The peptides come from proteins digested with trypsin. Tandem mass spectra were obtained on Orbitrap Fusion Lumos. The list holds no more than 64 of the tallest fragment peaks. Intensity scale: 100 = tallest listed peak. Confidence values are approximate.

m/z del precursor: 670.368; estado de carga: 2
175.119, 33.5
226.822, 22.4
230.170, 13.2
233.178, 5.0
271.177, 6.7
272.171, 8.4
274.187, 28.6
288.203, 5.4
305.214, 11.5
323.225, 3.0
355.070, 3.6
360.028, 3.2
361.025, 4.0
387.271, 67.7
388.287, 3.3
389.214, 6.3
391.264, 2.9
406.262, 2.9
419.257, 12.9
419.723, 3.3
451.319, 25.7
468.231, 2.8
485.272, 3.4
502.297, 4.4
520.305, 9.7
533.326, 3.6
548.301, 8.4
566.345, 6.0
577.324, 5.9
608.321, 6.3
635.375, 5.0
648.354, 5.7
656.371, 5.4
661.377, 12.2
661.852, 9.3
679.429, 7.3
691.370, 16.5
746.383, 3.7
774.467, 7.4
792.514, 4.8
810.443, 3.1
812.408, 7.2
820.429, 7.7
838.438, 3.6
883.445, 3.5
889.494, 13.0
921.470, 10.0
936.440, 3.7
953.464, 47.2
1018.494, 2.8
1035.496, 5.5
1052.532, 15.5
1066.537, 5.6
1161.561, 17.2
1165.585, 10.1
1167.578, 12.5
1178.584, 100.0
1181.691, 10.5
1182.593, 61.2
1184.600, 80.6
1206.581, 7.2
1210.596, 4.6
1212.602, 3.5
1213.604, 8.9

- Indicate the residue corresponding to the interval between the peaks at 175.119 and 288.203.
  The spacing comes out at 113.084. That corresponds to leucine or isoleucine (L/I), residue mass 113.084.

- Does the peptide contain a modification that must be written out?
  Yes, list a TMTpro tag on the N-terminus.

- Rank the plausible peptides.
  {"(+304.21)-NTGNFDVIR": 0.99}

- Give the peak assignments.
  y1 175.119 | y2 288.203 | y3 387.271 | y4 502.297 | y7 820.429 | y8 921.470 | b1 419.257 | b2 520.305 | b3 577.324 | b4 691.370 | b5 838.438 | b6 953.464 | b7 1052.532 | y2-NH3 271.177 | y4-NH3 485.272 | y6-NH3 746.383 | b6-NH3 936.440 | b7-NH3 1035.496 | a1 391.264 | a5 810.443 | precursor-NH3++ 661.852 | cleaved tag 305.214